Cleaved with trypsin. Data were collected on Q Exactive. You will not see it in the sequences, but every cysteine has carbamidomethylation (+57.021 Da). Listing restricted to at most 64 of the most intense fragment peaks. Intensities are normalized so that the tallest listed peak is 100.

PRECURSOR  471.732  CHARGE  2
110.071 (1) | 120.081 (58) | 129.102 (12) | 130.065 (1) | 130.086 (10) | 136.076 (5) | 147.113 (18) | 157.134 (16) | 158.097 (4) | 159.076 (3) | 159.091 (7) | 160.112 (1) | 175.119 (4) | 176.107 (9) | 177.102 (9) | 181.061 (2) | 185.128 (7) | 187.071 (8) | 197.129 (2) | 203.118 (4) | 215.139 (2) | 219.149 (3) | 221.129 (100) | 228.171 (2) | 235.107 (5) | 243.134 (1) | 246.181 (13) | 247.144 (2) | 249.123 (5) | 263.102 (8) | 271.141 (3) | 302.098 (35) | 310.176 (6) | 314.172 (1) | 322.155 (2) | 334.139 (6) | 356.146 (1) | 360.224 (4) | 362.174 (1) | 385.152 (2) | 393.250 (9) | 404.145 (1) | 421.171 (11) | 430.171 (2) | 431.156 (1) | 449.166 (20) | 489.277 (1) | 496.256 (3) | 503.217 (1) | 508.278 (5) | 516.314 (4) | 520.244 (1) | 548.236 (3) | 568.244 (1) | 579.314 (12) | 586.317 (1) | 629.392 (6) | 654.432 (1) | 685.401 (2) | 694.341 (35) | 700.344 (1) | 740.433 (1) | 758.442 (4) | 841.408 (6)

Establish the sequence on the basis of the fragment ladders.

The precursor ion at m/z 471.732 carries charge 2+, so its neutral mass is 941.449 Da.

y series | from C-terminus | start H2O + H+ (19.018):
y1 147.113: +128.095 = K
y2 246.181: +99.068 = V
y3 393.250: +147.069 = F
y4 508.278: +115.028 = D
y5 579.314: +71.036 = A
y6 694.341: +115.027 = D
y7 841.408: +147.067 = F
Final y -> MH+: 101.05 = T

The matched sequence, TFDADFVK, has a theoretical mass of 941.449 Da.

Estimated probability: 0.99
Peak assignments: 147.113 is y1 +K, 246.181 is y2 +V, 393.250 is y3 +F, 508.278 is y4 +D, 579.314 is y5 +A, 694.341 is y6 +D, 841.408 is y7 +F, 249.123 is b2 +TF, 129.102 is y1-18, 130.086 is y1-17, 228.171 is y2-18, 221.129 is a2, 159.076 is int(DA-28), 187.071 is int(DA), 219.149 is int(FV-28), 235.107 is int(FD-28), 247.144 is int(FV), 263.102 is int(FD), 302.098 is int(DAD), 334.139 is int(FDA), 362.174 is int(DFV), 449.166 is int(FDAD), 120.081 is F immonium